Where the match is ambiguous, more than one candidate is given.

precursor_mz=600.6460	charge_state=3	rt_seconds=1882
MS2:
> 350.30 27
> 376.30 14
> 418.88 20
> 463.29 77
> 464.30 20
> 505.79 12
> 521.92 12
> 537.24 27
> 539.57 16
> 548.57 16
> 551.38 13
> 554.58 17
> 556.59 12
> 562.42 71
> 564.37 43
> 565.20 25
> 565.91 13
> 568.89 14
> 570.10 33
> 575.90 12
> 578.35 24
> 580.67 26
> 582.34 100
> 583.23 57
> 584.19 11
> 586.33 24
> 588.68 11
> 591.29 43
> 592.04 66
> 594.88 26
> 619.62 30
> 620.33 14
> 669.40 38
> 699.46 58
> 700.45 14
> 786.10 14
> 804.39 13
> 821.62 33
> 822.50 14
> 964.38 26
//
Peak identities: y2+ at 463.29, y3+ at 562.42, y4+ at 699.46, b10++ at 669.40, b9++ at 619.62, y4++ at 350.30, parent-H2O+++ at 594.88, b7+ at 964.38, y2+ isotope at 464.30, y1+ at 376.30, y4+ isotope at 700.45, b8++ at 551.38, b6+ at 804.39
Rank 1: [+229.1629]-SSGSQQC[+57.0215]HHVSK[+229.1629], probability 99%
Calculated monoisotopic mass: 1798.9150 Da
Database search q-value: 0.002
From protein: Sp110 nuclear body protein (SP110, Q9HB58)
Residues: 582-593
Observed mass: 1798.916 Da
Stretches of unproven order: S1-Q6

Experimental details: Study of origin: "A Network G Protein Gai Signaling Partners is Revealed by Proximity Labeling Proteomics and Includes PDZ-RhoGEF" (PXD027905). Source species: Homo sapiens. The study used BioID2 proximity labeling in intact cells to find proteins that selectively interact with the GTP-bound (active) form of Gαi1. Biotinylated proteins from cells expressing BioID2-tagged Gαi1 constructs, including a constitutively active mutant, were compared by TMT 10-plex quantitative proteomics. All conditions are multiplexed in one pooled, fractionated sample. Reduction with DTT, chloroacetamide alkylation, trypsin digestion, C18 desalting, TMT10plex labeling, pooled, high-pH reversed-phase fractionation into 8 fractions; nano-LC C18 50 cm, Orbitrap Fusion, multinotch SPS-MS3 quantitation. The digestion used trypsin. Precursors were fragmented using CID; instrument: Orbitrap Fusion. Fragment masses are of low resolution, good to about 0.5 m/z.